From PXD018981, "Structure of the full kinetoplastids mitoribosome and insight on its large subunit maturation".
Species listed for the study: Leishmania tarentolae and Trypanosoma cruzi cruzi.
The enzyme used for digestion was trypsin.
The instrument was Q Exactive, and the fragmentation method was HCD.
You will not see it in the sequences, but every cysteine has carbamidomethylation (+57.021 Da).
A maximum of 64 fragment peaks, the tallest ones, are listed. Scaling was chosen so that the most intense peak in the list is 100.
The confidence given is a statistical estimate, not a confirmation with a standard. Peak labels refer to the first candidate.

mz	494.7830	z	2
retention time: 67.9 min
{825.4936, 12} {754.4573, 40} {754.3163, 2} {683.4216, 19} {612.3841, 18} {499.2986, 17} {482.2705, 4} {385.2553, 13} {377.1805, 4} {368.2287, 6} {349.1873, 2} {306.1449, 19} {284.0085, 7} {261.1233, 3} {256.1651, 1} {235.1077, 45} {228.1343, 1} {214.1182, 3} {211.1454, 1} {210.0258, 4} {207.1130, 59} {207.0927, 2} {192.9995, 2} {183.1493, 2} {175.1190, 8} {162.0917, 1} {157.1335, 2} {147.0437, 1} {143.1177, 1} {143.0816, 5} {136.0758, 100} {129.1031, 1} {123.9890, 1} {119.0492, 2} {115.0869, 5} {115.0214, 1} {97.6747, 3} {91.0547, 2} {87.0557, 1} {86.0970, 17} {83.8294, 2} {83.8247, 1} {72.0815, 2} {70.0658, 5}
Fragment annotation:
70.07 Imm-P
86.10 Imm-L/I
87.06 Imm-N
115.09 internal-AA-CO
136.08 Imm-Y
143.08 internal-AA
175.12 y1
183.15 internal-PI-CO
207.11 a2
211.15 internal-PI
214.12 internal-AAA
228.13 internal-IN
235.11 b2
256.17 internal-AAI
306.14 b3
349.19 a4
368.23 y3-NH3
377.18 b4
385.26 y3
482.27 y4-NH3
499.30 y4
612.38 y5
683.42 y6
754.46 y7
825.49 y8
Ranking:
1. YAAAINPIR | 0.99
Chemical formula: C45H73N13O12; Error: +1.3 ppm; Share of listed intensity explained: 91%; Protein's organism: Leishmania tarentolae; Measured neutral mass: 987.551 Da; Order not shown by the fragments: P7-I8